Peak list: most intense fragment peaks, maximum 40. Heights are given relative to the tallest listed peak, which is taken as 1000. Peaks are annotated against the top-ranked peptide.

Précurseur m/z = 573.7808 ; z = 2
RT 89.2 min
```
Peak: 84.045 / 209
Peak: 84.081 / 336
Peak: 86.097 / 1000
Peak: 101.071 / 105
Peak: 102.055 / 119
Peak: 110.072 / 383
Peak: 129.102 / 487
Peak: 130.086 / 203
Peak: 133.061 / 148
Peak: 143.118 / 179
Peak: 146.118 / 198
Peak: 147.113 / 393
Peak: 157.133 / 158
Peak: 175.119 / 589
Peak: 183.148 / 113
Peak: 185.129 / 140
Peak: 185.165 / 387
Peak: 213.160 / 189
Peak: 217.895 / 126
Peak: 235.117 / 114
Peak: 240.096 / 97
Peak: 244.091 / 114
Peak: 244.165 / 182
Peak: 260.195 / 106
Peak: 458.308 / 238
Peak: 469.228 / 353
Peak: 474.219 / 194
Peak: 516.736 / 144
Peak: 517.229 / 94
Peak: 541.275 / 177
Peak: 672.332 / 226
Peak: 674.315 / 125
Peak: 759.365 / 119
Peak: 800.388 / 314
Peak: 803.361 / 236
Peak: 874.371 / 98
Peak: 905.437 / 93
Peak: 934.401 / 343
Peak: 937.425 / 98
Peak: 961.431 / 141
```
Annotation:
175.119,y1 +R
674.315,y5
803.361,y6 +E
934.401,y7 +M
213.160,b2 +VL
185.165,a2
84.045,Imm-E-H2O
86.097,Imm-L/I
101.071,Imm-Q
102.055,Imm-E
Best candidate: VLMEQQQDR 0.99
Calculated monoisotopic mass: 1145.5499 Da; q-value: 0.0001; Protein match: Protein DDI1 homolog 2 (ddi2, Q6TH22); Order not fixed by the main ion series: V1-L2, Q5-D8

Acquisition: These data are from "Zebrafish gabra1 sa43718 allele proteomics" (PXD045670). The sample was sourced from Danio rerio. Proteomics of whole brain homogenates from zebrafish larvae carrying the gabra1 sa43718 nonsense allele compared with wildtype siblings. Pools of nine brains per genotype with two biological replicates were analysed to find proteins with abnormal expression after loss of gabra1 function. Recorded for this sample: material: whole brain homogenate. The enzyme used for digestion was trypsin. Recorded on Q Exactive.